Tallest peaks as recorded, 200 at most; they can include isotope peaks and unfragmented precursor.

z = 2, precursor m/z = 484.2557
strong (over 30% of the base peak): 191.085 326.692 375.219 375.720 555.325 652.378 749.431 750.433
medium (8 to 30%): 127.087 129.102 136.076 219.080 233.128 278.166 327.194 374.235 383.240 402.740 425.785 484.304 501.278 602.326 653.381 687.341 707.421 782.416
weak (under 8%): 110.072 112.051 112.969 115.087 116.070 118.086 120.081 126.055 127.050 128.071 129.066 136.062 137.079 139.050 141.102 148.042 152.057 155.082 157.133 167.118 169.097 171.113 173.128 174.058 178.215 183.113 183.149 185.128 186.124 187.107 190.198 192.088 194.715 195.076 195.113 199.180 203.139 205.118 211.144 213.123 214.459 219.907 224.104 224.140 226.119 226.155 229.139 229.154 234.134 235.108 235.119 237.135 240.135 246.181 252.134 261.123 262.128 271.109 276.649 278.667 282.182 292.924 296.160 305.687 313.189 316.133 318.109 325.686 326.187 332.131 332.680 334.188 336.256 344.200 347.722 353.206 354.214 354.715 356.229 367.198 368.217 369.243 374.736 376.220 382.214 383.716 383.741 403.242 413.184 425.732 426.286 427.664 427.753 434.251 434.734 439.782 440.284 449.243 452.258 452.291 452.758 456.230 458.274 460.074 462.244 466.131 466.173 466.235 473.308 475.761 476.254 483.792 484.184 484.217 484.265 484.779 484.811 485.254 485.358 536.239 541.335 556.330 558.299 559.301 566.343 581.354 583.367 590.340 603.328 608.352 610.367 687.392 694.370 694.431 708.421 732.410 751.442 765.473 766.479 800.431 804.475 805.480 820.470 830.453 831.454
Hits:
1. M(ox)APPPPRSV	0.99
Mods: oxidation on M1
Elemental formula: C42H70N12O12S
Calculated monoisotopic mass: 966.4957 Da
Matched intensity: 55%
Backbone bonds with an ion: 7 of 8
Order not shown by the fragments: P6-R7
Ions assigned: y1 at 118.086, internal AP-CO at 141.102, b2-CH4SO at 155.082, internal PP-CO at 167.118, internal AP at 169.097, y2-H2O at 187.107, a2 at 191.085, a2 isotope at 192.088, internal PP at 195.113, y2 at 205.118, b2 at 219.080, b3-CH4SO at 252.134, y5(2+) at 278.166, y5(2+) isotope at 278.667, b3 at 316.133, y6(2+) at 326.692, y6(2+) isotope at 327.194, y7(2+) at 375.219, y7(2+) isotope at 375.720, y7(2+) 2nd isotope at 376.220, b4 at 413.184, parent-CH4SO(2+) at 452.258, parent-CH4SO(2+) isotope at 452.758, y4 at 458.274, y5 at 555.325, y5 isotope at 556.330, y6 at 652.378, y6 isotope at 653.381, y7-NH3 at 732.410, y7 at 749.431, y7 isotope at 750.433, y7 2nd isotope at 751.442, y8 at 820.470

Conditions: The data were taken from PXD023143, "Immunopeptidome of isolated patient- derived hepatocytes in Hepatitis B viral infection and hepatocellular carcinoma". The sample was prepared from Homo sapiens. Undigested sample; no protease applied. The fragmentation method was HCD, and the measurements were made on Orbitrap Fusion Lumos.